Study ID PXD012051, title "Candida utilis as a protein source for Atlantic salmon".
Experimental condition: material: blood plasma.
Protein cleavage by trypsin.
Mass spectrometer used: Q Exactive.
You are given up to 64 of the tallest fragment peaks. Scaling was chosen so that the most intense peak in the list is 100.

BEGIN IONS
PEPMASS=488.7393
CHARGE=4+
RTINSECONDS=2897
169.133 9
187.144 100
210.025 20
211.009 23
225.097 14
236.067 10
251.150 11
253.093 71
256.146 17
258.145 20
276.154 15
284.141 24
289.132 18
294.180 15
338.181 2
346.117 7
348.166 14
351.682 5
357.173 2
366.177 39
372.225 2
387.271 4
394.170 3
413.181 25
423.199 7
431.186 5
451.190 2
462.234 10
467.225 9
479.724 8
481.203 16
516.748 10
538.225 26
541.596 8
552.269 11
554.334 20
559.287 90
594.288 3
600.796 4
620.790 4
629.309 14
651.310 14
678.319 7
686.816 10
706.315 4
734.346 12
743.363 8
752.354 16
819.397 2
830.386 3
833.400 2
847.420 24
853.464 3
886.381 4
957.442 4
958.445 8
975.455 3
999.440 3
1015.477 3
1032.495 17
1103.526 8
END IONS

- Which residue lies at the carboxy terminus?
  It is lysine (K).

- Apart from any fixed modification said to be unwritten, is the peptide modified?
  Yep: carbamidomethylation on C12.

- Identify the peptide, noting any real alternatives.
  TLDHLDGPAGQC[Carbamidomethyl]KPWEK, near certain, 99%

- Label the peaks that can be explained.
  187.144	a2
225.097	internal DH-CO
251.150	internal HL
253.093	internal DH
256.146	internal PW-CO
258.145	y2-H2O
276.154	y2
284.141	internal PW
289.132	internal C[Carbamidomethyl]K
346.117	internal GQC[Carbamidomethyl]
348.166	b6++
366.177	internal LDH
413.181	internal PWE
423.199	internal HLDG
462.234	y3
467.225	b4
479.724	y7-NH3++
481.203	internal DHLD
516.748	y8++
541.596	y14+++
552.269	y9++
559.287	y4
600.796	y10++
620.790	y11-NH3++
629.309	y11++
678.319	y12-NH3++
686.816	y12++
734.346	b7-H2O
743.363	y13++
752.354	b7
830.386	y6-NH3
847.420	y6
957.442	y7-H2O
958.445	y7-NH3
975.455	y7
1015.477	y8-NH3
1032.495	y8
1103.526	y9

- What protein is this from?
  Complement component C7 (CO7, B5X0R1), residues 692 to 708.

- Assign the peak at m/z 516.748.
  That's y8++ at m/z 516.748, in other words the last 8 residues (GQCKPWEK), charge 2+.

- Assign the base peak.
  The m/z 187.144 peak is a2, meaning the first 2 residues (TL), charge 1+, minus CO.